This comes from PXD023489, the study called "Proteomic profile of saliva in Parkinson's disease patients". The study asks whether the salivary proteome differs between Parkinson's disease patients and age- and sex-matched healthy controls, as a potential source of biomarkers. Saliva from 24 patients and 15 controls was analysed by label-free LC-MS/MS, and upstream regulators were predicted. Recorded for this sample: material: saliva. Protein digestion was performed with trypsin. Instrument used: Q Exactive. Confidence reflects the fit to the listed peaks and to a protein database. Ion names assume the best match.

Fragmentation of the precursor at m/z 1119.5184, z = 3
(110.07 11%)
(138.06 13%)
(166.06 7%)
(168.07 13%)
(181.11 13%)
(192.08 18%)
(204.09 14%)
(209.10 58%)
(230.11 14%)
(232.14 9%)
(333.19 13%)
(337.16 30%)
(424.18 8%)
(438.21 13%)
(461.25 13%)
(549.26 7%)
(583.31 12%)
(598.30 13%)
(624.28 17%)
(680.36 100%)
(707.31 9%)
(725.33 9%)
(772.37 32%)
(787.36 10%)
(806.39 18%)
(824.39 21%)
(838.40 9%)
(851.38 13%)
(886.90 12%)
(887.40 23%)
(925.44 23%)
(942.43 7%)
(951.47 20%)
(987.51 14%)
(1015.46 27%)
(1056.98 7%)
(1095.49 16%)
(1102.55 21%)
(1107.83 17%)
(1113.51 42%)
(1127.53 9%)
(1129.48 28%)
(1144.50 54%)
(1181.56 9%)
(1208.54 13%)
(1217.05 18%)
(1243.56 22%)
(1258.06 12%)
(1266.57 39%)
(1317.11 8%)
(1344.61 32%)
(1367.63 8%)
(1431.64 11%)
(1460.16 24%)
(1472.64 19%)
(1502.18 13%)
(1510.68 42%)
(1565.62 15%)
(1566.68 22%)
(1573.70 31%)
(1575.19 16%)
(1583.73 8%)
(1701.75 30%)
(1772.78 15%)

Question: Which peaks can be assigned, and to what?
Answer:
ion	m/z
imm. H	110.07
a2+	181.11
b2+	209.10
int. QT	230.11
y2+	232.14
y3+	333.19
b3+	337.16
b4+	438.21
y4+	461.25
y5+	598.30
b6+	624.28
b7-H2O+	707.31
b7+	725.33
y7+	772.37
y14++	787.36
b8-H2O+	806.39
b8+	824.39
y16++	851.38
y17++	886.90
y8+	887.40
b9+	925.44
y18-NH3++	942.43
y9+	1015.46
y20-NH3++	1056.98
precursor-H2O+++	1113.51
y10+	1144.50
y11+	1243.56
y25-H2O++	1258.06
y12+	1344.61
y28++	1431.64
y29++	1460.16
y30-NH3++	1502.18
y30++	1510.68
y14+	1573.70
y16+	1701.75

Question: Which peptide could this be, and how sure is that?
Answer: AHQTGETVTGSGTQTQAGATQTVEQDSSHQTGR - 99%

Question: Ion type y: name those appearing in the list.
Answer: y2, y3, y4, y5, y7, y8, y9, y10, y11, y12, y14, y16, y17, y28, y29 and y30.

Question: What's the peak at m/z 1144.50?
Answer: What appears at m/z 1144.50 is y10+, namely the last 10 residues (EQDSSHQTGR), charge 1+.

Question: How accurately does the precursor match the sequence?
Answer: Theoretical m/z = 1119.5160, thus error = +2.2 ppm.

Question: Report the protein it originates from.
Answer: Cornulin (CRNN, Q9UBG3), residues 220 to 252.